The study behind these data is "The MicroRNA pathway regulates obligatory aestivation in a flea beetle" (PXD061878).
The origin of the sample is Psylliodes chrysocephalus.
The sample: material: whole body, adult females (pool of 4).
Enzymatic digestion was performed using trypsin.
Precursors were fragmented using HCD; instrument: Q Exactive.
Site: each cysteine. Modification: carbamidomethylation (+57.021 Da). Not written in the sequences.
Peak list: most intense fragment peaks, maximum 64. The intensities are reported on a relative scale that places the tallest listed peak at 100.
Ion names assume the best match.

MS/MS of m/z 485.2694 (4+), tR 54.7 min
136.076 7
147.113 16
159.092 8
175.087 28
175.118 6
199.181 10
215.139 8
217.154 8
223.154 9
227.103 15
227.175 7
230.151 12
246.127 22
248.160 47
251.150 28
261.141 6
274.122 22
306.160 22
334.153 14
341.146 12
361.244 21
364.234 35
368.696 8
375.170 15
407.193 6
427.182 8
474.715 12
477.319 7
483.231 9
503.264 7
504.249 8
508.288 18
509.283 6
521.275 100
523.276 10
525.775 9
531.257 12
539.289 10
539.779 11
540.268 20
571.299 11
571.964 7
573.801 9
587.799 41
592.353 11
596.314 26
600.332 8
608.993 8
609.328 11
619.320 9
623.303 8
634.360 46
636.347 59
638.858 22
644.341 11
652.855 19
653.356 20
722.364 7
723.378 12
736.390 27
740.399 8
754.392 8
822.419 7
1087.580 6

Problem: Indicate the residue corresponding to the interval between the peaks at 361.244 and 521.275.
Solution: Spacing 160.031 -> cysteine (C) with carbamidomethylation, residue mass 160.031.

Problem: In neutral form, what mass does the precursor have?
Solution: Neutral mass = 4 × (m/z − 1.00728) = 1937.048 Da.

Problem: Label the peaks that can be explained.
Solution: y1 +K 147.113; y2 +T 248.160; y3 +L 361.244; y4 +C 521.275; y4^2 261.141; y5 +L 634.360; y9 1087.580; y14^3 571.299; y15^3 +L 608.993; b2 +IL 227.175; b3 +H 364.234; b4 +L 477.319; b6 +DM 723.378; b9^2 +KPE 539.289; b10^2 +N 596.314; b11^2 +I 652.855; y2-H2O 230.151; y4-H2O 503.264; y4-NH3 504.249; y12-H2O^2 722.364; b10-NH3^2 587.799; b11-NH3^2 644.341; a2 199.181; internal-LT 215.139; internal-LH-CO 223.154; internal-PE 227.103; internal-LC-CO 246.127; internal-LH 251.150; internal-LC 274.122; internal-PEN 341.146; internal-DMK 375.170; y15^3 isotope 609.328; b11^2 isotope 653.356

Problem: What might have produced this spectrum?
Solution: ILHLDMKPENILCLTK (99%)